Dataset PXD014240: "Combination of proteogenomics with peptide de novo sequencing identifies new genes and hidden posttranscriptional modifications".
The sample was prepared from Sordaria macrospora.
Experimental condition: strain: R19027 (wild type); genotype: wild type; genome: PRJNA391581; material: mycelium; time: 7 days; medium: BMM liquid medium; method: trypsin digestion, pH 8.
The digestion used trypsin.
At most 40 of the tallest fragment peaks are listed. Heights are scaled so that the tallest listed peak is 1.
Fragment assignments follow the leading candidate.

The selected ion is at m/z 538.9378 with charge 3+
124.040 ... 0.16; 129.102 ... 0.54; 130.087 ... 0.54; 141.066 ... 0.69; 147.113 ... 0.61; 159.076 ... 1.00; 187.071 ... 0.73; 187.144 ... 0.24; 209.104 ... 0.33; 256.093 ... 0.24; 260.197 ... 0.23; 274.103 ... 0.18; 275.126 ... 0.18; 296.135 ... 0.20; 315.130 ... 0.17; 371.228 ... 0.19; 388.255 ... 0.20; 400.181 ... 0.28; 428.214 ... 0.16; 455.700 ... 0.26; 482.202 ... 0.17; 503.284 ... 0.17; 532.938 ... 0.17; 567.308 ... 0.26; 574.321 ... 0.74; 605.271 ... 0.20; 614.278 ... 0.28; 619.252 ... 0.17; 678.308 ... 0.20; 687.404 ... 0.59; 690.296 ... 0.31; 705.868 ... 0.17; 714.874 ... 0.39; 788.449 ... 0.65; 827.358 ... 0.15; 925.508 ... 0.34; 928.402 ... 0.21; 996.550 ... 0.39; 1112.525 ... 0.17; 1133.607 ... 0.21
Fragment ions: y1-H2O = 129.102, y1-NH3 = 130.087, y1 = 147.113, a2 = 159.076, b2 = 187.071, internal AH = 209.104, b3-H2O = 256.093, y2 = 260.197, b3 = 274.103, internal HH = 275.126, internal SAH = 296.135, internal ADQ = 315.130, y3-NH3 = 371.228, y3 = 388.255, internal IADQ = 428.214, b9-H2O 2+ = 455.700, b5 = 482.202, y4 = 503.284, p-H2O 3+ = 532.938, y10 2+ = 567.308, y5 = 574.321, b12-H2O 2+ = 605.271, b12 2+ = 614.278, b6 = 619.252, b13 2+ = 678.308, y6 = 687.404, b7 = 690.296, y13-H2O 2+ = 705.868, y13 2+ = 714.874, y7 = 788.449, b8 = 827.358, y8 = 925.508, b9 = 928.402, y9 = 996.550, b11 = 1112.525, y10 = 1133.607
Possible peptides: {"GESAHHAHTIADQIK": 0.99}
PTMs: none
Monoisotopic mass: 1613.7910 Da
Error: +0.3 ppm
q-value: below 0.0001
Source protein: Uncharacterized protein (SMACR_04617, A0A8S9A4F5)
Protein positions: 81-95
Measured neutral mass: 1613.792 Da
Residues the ladder does not order: G1-E2, A4-H5